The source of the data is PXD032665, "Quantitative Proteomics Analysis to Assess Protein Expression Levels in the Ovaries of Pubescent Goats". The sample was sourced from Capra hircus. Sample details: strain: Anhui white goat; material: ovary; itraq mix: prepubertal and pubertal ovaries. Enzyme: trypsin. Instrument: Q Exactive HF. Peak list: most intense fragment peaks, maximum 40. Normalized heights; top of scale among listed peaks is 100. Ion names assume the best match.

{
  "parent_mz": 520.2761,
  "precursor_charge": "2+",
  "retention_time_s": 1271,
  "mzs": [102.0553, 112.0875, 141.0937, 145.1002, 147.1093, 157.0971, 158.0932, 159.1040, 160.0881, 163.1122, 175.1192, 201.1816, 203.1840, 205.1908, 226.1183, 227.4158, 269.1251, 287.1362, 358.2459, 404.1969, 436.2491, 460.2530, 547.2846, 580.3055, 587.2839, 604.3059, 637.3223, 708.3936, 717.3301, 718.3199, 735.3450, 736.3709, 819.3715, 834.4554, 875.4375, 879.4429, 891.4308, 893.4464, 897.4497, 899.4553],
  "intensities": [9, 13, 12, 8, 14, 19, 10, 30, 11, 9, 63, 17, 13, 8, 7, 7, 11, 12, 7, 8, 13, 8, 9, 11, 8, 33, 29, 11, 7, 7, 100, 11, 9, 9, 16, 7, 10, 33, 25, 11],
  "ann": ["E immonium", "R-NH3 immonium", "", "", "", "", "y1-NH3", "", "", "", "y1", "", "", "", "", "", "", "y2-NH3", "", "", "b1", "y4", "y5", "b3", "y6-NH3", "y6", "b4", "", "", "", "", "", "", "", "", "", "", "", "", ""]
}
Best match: (itraq8)-MGSGVER, very strong, 99%
PTMs: an iTRAQ 8-plex tag on the N-terminus | Molecular formula: C35[13C]7H74N13[15N]O14S | Calculated mass: 1038.5435 Da | Error: -5.6 ppm | Share of listed intensity explained: 33%